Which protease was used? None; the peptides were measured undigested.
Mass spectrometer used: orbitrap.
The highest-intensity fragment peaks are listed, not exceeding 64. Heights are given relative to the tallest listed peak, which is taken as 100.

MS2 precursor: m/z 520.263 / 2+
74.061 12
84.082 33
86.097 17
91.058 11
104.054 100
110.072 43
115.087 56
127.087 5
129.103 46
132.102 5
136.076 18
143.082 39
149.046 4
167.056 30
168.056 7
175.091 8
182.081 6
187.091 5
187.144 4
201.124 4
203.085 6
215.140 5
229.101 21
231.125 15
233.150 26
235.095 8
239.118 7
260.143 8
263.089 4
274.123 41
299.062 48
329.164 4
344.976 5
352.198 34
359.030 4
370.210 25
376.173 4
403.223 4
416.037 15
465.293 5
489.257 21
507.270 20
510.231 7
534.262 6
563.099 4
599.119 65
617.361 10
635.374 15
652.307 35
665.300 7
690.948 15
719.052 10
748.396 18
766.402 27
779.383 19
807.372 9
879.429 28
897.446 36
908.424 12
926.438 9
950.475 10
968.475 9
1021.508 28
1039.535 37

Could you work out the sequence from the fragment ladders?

Precursor at m/z 520.263 and 2+, hence neutral mass 1038.511 Da.

y ladder as read from the C-terminus, with water plus a proton (19.018) as the base:
y1 132.102: +113.084 = L/I
y2 233.150: +101.048 = T
y3 370.210: +137.060 = H
y4 507.270: +137.060 = H
y6 766.402: +259.132 = perhaps K + M (order unknown)
y7 897.446: +131.044 = M
y8 968.475: +71.029 = A
From: last y ion; to: whole peptide (MH+); difference: 71.04 = A

Beginning at a proton (1.007), read the b ions from the N-terminus:
b2 143.082: +142.075 = perhaps A + A
b3 274.123: +131.041 = M
b(n) 807.372: +533.249 = a gap, left open
b(n) 908.424: +101.052 = T
Whole peptide (MH+, less water) minus the last b ion: 113.08 = L/I

That gives AAM[gap 259.132]HHTL; these steps do not settle the rest. Each L may be isoleucine.

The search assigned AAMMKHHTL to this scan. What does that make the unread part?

The gap of 259.132 is MK, calculated 259.135.
Whole peptide: calculated 1038.510 Da, measured 1038.511.

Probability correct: 0.99
Peak annotations:
| m/z | ion |
|---|---|
| 74.061 | imm. T |
| 84.082 | imm. K-NH3 |
| 86.097 | imm. L/I |
| 104.054 | imm. M |
| 110.072 | imm. H |
| 115.087 | a2+ |
| 132.102 | y1+ |
| 143.082 | b2+ |
| 175.091 | internal-AM-CO |
| 203.085 | internal-AM |
| 215.140 | y2-H2O+ |
| 233.150 | y2+ |
| 235.095 | internal-MM-CO |
| 260.143 | internal-MK |
| 263.089 | internal-MM |
| 274.123 | b3+ |
| 352.198 | y3-H2O+ |
| 370.210 | y3+ |
| 376.173 | internal-HHT |
| 403.223 | internal-KHH |
| 489.257 | y4-H2O+ |
| 507.270 | y4+ |
| 534.262 | internal-MKHH |
| 652.307 | b6-H2O+ |
| 748.396 | y6-H2O+ |
| 766.402 | y6+ |
| 779.383 | a7+ |
| 807.372 | b7+ |
| 879.429 | y7-H2O+ |
| 897.446 | y7+ |
| 908.424 | b8+ |
| 950.475 | y8-H2O+ |
| 968.475 | y8+ |